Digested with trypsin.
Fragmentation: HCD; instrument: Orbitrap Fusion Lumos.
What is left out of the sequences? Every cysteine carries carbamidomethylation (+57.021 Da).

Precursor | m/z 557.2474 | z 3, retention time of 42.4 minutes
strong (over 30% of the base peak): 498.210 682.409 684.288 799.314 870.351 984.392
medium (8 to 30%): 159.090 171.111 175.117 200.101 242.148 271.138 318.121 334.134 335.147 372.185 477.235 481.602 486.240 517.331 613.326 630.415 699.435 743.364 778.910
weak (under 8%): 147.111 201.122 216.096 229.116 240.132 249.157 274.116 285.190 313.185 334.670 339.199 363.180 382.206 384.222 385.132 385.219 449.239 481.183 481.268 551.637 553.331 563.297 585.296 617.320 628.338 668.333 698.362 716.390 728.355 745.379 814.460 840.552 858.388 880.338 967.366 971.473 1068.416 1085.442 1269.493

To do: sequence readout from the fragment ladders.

The neutral mass is 1668.720 Da for the 3+ precursor at m/z 557.2474.

y ladder from the C-terminus, baseline water + proton = 19.018:
y1 175.117: +156.099 = R
y2 335.147: +160.030 = C(+57.02)
y3 498.210: +163.063 = Y
y4 684.288: +186.078 = W
y5 799.314: +115.026 = D
y6 870.351: +71.037 = A
y7 984.392: +114.041 = N
y8 1085.442: +101.050 = T
Between the last y ion and the whole peptide (MH+): 584.29 = an unassigned stretch

Series: b; read from: N-terminus; start: a proton (1.007):
b2 171.111: +170.104 = a gap that may be A + V, or G + L/I (this step gives no order)
b3 242.148: +71.037 = A
b4 313.185: +71.037 = A
b5 384.222: +71.037 = A
b7 585.296: +201.074 = a gap that may be N + S (this step gives no order)

These steps get as far as [170.104 Da]AAA[201.074 Da]TNADWYCR, leaving the gaps open.

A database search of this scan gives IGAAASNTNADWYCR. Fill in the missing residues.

- IG: calculated 170.106, observed 170.104
- SN: calculated 201.075, observed 201.074
The peptide's calculated mass is 1668.731 Da.

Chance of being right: 99%
Fragment annotation:
  684.29 y4
  498.21 y3
  799.31 y5
  870.35 y6
  984.39 y7
  159.09 W immonium
  335.15 y2
  171.11 b2
  271.14 internal GAAA
  242.15 b3
  334.13 y4-NH3^2+
  318.12 y2-NH3
  175.12 y1
  200.10 internal GAA
  1068.42 y8-NH3
  313.19 b4
  967.37 y7-NH3
  384.22 b5
  481.18 y3-NH3
  216.10 internal NT
  285.19 a4
  1269.49 y10-NH3
  585.30 b7
  668.33 b8-H2O
  1085.44 y8